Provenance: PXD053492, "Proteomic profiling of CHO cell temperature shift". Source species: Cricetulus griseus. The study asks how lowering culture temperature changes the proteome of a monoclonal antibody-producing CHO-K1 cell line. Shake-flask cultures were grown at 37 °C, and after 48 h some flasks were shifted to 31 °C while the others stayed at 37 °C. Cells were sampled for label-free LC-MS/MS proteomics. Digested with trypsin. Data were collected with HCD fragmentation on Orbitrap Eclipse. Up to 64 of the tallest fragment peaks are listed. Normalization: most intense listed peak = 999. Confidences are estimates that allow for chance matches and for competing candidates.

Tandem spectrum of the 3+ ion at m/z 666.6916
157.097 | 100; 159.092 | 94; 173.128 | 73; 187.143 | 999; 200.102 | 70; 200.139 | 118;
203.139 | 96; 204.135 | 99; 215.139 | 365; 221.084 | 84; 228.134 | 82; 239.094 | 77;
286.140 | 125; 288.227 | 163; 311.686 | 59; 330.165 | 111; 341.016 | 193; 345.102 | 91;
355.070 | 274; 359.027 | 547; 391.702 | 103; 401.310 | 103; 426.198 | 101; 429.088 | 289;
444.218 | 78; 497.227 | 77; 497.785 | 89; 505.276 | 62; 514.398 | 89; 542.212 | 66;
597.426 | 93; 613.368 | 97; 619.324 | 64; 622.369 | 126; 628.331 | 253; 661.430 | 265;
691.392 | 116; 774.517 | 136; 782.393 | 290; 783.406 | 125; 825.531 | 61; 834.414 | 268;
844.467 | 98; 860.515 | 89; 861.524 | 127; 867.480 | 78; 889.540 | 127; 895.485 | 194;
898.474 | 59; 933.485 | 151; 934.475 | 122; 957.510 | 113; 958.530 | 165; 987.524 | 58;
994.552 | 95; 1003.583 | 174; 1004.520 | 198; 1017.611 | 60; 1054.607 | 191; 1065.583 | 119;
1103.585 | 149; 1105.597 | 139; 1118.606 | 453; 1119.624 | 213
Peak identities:
mz,ion
782.393,b6
834.414,y8
1004.520,y10
895.485,b7
933.485,y9
1103.585,y11
622.369,b5
1065.583,b9
391.702,b6++
204.135,y2
994.552,b8
497.785,b8++
228.134,int GIG
619.324,y6
505.276,y5
311.686,b5++
Proposed sequence: (ac)-VRPLNC(cam)IVAVSQNMGIGK
Confidence in the match: secure
Mods: acetylation on the N-terminus and carbamidomethylation on C6
Theoretical neutral mass: 1997.0550 Da
Backbone bonds with an ion: 9 of 17
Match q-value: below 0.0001
Protein match: Dihydrofolate reductase (DHFR, Q2MH30)
Neutral mass: 1997.053 Da